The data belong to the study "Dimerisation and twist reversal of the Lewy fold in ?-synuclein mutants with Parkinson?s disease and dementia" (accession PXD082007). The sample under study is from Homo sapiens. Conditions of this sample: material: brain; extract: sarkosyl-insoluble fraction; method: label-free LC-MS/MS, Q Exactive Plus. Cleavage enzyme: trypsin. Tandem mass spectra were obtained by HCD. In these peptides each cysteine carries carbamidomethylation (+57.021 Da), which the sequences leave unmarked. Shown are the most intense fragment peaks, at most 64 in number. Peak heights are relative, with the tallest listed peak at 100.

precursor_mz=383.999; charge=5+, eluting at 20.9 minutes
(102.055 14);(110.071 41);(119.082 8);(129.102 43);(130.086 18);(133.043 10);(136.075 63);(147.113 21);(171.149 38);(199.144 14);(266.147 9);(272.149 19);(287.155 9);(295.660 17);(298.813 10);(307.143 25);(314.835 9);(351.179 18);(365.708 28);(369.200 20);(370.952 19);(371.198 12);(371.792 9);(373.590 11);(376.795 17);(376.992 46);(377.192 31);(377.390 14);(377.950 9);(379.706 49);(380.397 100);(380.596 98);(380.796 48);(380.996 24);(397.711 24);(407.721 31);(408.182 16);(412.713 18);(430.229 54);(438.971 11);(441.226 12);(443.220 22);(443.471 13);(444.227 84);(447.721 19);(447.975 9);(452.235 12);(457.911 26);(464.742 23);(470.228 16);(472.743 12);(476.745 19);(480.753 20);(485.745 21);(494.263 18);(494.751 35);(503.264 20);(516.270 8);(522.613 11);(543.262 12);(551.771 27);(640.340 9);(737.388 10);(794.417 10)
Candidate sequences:
- YNRRPAETNLRHTCK (prob. 0.99)
Theoretical neutral mass: 1914.9595 Da
Intensity explained: 56%
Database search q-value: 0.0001
Taxon: Homo sapiens
Measured neutral mass: 1914.959 Da
Residues whose order the peaks leave open: Y1-R4, P5-A6, H12-T13
Labelled peaks: Imm-E = 102.055 | Imm-H = 110.071 | y1-18 = 129.102 | y1-17 = 130.086 | Imm-C(cam) = 133.043 | Imm-Y = 136.075 | y1 = 147.113 | y6^3 = 272.149 | b4^2 = 295.660 | y2 = 307.143 | y5^2 = 351.179 | b6^2 = 379.706 | precursor-18^5 = 380.397 | precursor-17^5 = 380.596 | precursor-17^5 iso1 = 380.796 | precursor-17^5 iso2 = 380.996 | y6^2 = 407.721 | b7^2 = 444.227 | b11^3 = 457.911 | y7^2 = 464.742 | b8-18^2 = 485.745 | b8^2 = 494.751 | b9-17^2 = 543.262 | b9^2 = 551.771